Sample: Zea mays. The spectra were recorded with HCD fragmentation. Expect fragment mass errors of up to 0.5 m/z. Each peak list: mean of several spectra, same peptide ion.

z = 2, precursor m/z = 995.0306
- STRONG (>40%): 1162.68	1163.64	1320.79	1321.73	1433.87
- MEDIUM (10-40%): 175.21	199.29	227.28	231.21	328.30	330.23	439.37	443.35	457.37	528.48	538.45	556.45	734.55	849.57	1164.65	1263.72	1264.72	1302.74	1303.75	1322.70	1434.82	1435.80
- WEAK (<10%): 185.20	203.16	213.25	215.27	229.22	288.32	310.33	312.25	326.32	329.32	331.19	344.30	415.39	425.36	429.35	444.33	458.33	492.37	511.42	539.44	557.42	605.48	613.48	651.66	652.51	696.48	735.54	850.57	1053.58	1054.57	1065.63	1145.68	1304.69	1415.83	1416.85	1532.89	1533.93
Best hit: LITEVIGTPTDDELGFIR [near certain, 99%]
Molecular formula: C89H145N21O30
Monoisotopic mass: 1988.0466 Da
Cleavages seen: 14 of 17
Ion assignments:
175.21  y1
199.29  a2
227.28  b2
288.32  y2
310.33  b3-H2O
328.30  b3
429.35  a4
439.37  b4-H2O
457.37  b4
458.33  b4 isotope
492.37  y4
528.48  a5
538.45  b5-H2O
556.45  b5
557.42  b5 isotope
605.48  y5
734.55  y6
735.54  y6 isotope
849.57  y7
850.57  y7 isotope
1065.63  y9
1145.68  y10-NH3
1162.68  y10
1163.64  y10 isotope
1263.72  y11
1264.72  y11 isotope
1302.74  y12-H2O
1320.79  y12
1321.73  y12 isotope
1415.83  y13-H2O
1433.87  y13
1434.82  y13 isotope
1532.89  y14
1533.93  y14 isotope